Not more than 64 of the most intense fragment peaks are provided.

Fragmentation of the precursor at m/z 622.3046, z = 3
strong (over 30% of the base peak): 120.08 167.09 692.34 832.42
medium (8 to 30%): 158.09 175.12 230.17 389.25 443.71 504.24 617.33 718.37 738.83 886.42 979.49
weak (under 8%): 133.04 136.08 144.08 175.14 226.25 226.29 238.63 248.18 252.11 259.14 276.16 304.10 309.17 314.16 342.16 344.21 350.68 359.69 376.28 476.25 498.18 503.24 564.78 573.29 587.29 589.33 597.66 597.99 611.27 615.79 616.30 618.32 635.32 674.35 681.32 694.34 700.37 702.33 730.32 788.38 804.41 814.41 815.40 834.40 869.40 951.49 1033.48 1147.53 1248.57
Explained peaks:
- 120.08: imm(F)
- 133.04: imm(C(cam))
- 158.09: y1-NH3
- 175.12: y1
- 230.17: intact tag
- 252.11: int. H(+57.02)G
- 259.14: y2-NH3
- 276.16: y2
- 304.10: int. GMD
- 342.16: int. FH(+57.02)
- 344.21: b1
- 389.25: y3
- 443.71: y7++
- 476.25: a2
- 498.18: int. H(+57.02)GMD
- 504.24: b2
- 587.29: b7++
- 589.33: a3
- 615.79: b8++
- 616.30: precursor-H2O+++
- 617.33: b3
- 635.32: y5
- 681.32: b9++
- 692.34: y6
- 700.37: b4-H2O
- 718.37: b4
- 730.32: b10-NH3++
- 738.83: b10++
- 814.41: b5-H2O
- 815.40: b5-NH3
- 832.42: b5
- 869.40: y7-NH3
- 886.42: y7
- 951.49: a6
- 979.49: b6
- 1033.48: y8
- 1147.53: y9
- 1248.57: y10
Call: (+229.16)-NC(+57.02)LTNFH(+57.02)GMDLTR
Probability: 90%
Mods: a TMT 6/10/11-plex tag on the N-terminus, carbamidomethylation on C2 and carbamidomethylation on H7
Chemical formula: C75[13C]4H126N23[15N]O24S2
Monoisotopic mass: 1863.8923 Da
Matched intensity: 68%
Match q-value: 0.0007
Precursor neutral mass: 1863.892 Da

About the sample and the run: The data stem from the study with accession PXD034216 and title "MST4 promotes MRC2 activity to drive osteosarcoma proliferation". The origin of the sample is Homo sapiens. Conditions of this sample: strain: SaOS-2; material: osteosarcoma cells; tmt mix: MST4 overexpression and empty vector control, three replicates each. Enzyme: trypsin. How were the spectra acquired? On Orbitrap Fusion, using HCD.